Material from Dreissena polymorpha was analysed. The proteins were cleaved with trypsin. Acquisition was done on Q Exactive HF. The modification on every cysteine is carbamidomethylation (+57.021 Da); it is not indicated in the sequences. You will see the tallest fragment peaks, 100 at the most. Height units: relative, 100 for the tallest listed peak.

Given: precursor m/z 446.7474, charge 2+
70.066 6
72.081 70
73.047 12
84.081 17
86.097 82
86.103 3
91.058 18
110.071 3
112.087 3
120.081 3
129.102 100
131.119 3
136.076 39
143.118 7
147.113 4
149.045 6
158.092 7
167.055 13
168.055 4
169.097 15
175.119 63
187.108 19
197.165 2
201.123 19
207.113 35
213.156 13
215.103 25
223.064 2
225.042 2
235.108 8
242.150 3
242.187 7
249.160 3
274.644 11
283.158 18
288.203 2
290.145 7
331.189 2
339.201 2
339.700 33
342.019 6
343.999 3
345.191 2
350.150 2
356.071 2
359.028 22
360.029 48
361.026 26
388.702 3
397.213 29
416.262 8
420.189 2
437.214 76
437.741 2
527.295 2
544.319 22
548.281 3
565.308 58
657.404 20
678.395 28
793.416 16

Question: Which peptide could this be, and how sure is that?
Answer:
1. VDLKFDR (99%)

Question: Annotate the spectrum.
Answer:
72.081  imm(V)
84.081  imm(K-NH3)
86.097  imm(L/I)
112.087  imm(R-NH3)
120.081  imm(F)
158.092  y_1-NH3
175.119  y_1
187.108  a_2
215.103  b_2
242.187  int. LK
274.644  y_4-NH3++
283.158  y_4++
290.145  y_2
331.189  y_5-NH3++
339.700  y_5++
388.702  y_6-NH3++
397.213  y_6++
420.189  y_3-NH3
437.214  y_3
437.741  precursor-H2O++
548.281  y_4-NH3
565.308  y_4
678.395  y_5
793.416  y_6